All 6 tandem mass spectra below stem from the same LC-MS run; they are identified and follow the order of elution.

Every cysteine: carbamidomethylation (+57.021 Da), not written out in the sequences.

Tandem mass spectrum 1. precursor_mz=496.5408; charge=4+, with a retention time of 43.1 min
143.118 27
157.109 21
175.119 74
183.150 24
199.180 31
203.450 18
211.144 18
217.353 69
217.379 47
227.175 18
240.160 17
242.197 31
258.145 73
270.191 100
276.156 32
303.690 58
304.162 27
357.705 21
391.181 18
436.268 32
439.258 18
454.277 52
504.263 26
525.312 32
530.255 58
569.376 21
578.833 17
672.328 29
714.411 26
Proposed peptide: ILHEHRIEKLPLIDEK 90%
Molecular formula: C90H151N25O25
Error: +1.4 ppm
Stretches of unproven order: H3-K9, P11-L12, E15-K16
Peaks accounted for: 276.16 [y(2)], 391.18 [y(3)], 504.26 [y(4)], 714.41 [y(6)], 357.71 [y(6)^2], 227.18 [b(2)], 578.83 [b(9)^2], 258.15 [y(2)-H2O], 199.18 [a(2)], 439.26 [internal PLID]

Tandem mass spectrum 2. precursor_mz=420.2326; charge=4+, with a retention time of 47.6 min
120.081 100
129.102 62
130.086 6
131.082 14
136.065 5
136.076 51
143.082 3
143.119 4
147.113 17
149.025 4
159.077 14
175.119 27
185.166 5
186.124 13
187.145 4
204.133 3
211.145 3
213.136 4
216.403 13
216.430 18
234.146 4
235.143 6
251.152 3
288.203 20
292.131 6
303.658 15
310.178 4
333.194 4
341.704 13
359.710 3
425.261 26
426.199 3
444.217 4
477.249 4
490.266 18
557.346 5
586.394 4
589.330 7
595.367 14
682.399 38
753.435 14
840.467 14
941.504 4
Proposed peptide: FGKYQLTSASGIHLR 99%
Molecular formula: C76H120N22O21
Error: +0.9 ppm
Stretches of unproven order: F1-K3, Y4-L6, G11-I12
Peaks accounted for: 175.12 [y(1)], 288.20 [y(2)], 425.26 [y(3)], 213.14 [y(3)^2], 595.37 [y(5)], 682.40 [y(6)], 341.70 [y(6)^2], 753.44 [y(7)], 840.47 [y(8)], 941.50 [y(9)], 333.19 [b(3)], 303.66 [b(5)-H2O^2], 131.08 [internal SA-CO], 159.08 [internal SA], 186.12 [internal GK], 251.15 [internal IH], 292.13 [internal YQ], 120.08 [immonium F], 136.08 [immonium Y]

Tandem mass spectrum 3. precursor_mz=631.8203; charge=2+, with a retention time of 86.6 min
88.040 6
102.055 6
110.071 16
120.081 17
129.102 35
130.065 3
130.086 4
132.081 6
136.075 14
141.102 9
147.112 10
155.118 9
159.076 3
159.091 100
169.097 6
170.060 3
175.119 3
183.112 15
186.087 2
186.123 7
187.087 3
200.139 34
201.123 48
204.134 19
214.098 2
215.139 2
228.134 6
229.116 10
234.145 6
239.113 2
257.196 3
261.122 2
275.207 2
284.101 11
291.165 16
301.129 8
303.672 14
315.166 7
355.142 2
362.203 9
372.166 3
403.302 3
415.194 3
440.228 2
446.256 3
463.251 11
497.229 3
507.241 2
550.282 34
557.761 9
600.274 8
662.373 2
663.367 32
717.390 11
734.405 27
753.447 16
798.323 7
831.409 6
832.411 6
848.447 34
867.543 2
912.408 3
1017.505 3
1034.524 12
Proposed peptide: DLWNALSTASGK 99%
Molecular formula: C55H87N15O19
Error: -3.3 ppm
Stretches of unproven order: D1-L2
Peaks accounted for: 147.11 [y(1)], 204.13 [y(2)], 291.17 [y(3)], 362.20 [y(4)], 463.25 [y(5)], 550.28 [y(6)], 663.37 [y(7)], 734.41 [y(8)], 848.45 [y(9)], 1034.52 [y(10)], 229.12 [b(2)], 415.19 [b(3)], 600.27 [b(5)], 129.10 [y(1)-H2O], 130.09 [y(1)-NH3], 186.12 [y(2)-H2O], 831.41 [y(9)-NH3], 1017.51 [y(10)-NH3], 88.04 [a(1)], 201.12 [a(2)], 159.08 [internal AS], 186.09 [internal NA], 301.13 [internal WN], 372.17 [internal WNA], 159.09 [immonium W]

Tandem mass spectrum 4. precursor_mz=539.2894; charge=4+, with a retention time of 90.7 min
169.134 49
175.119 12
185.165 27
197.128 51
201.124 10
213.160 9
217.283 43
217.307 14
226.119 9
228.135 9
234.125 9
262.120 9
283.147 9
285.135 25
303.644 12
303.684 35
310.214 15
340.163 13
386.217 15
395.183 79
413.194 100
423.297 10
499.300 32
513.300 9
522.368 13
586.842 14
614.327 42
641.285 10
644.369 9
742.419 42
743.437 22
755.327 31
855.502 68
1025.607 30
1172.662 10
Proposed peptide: HFQPMNINFGIIKDLGGPR 99%
Molecular formula: C98H152N28O25S
Error: +3.7 ppm
Stretches of unproven order: H1-F2, P4-M5, I7-N8, G10-I11, G16-P18
Peaks accounted for: 175.12 [y(1)], 386.22 [y(4)], 499.30 [y(5)], 614.33 [y(6)], 742.42 [y(7)], 855.50 [y(8)], 1025.61 [y(10)], 513.30 [y(10)^2], 1172.66 [y(11)], 586.84 [y(11)^2], 285.14 [b(2)], 413.19 [b(3)], 641.29 [b(5)], 755.33 [b(6)], 395.18 [b(3)-H2O], 226.12 [internal QP], 228.14 [internal NI], 234.13 [internal NF-CO], 262.12 [internal NF]

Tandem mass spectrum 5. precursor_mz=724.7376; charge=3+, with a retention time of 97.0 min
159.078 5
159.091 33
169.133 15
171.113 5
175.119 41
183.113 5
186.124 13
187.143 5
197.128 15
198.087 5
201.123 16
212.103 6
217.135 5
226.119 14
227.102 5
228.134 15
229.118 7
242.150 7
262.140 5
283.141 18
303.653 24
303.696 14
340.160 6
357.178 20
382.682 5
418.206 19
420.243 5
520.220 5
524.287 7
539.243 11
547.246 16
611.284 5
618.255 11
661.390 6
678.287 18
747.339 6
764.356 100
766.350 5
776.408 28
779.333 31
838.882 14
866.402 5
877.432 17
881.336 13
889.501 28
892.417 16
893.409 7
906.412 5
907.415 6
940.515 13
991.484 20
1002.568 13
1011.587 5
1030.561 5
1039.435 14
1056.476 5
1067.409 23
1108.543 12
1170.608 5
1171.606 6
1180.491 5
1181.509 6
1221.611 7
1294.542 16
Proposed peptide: IQDLLNKDVMLLDLQATTK 90%
Molecular formula: C95H166N24O31S
Error: +1.8 ppm
Stretches of unproven order: I1-Q2, L4-D8, V9-M10, L14-Q15, A16-K19
Peaks accounted for: 420.24 [y(4)], 661.39 [y(6)], 776.41 [y(7)], 889.50 [y(8)], 1002.57 [y(9)], 242.15 [b(2)], 357.18 [b(3)], 940.52 [b(8)], 1170.61 [b(10)], 1171.61 [b(10) M+1]

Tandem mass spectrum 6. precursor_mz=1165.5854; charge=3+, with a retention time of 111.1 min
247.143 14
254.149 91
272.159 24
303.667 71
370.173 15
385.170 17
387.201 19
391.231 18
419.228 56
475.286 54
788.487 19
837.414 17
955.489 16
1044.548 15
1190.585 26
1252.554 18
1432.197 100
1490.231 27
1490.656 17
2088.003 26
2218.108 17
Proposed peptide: GTIFVNPGTEVYEGMIIGENARENDLTVNITK 90%
Molecular formula: C152H244N40O52S
Error: -1.6 ppm
Stretches of unproven order: G1-I3, V5-N6, P7-V11, Y12-E13, G14-I17, G18-D25, L26-V28, N29-K32
Peaks accounted for: 475.29 [y(4)], 788.49 [y(7)], 837.41 [y(15)^2], 1044.55 [y(19)^2], 1190.59 [y(21)^2], 1432.20 [y(26)^2], 272.16 [b(3)], 419.23 [b(4)], 254.15 [b(3)-H2O], 391.23 [a(4)], 247.14 [internal FV], 370.17 [internal NPGT], 385.17 [internal PGTE]

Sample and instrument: Taxonomy: Streptococcus mutans serotype C. Experimental condition: material: cytoplasmic membrane; medium: Terleckyj defined medium; genotype: wild type. Proteins were subjected to digestion with trypsin. Which instrument? Q Exactive HF.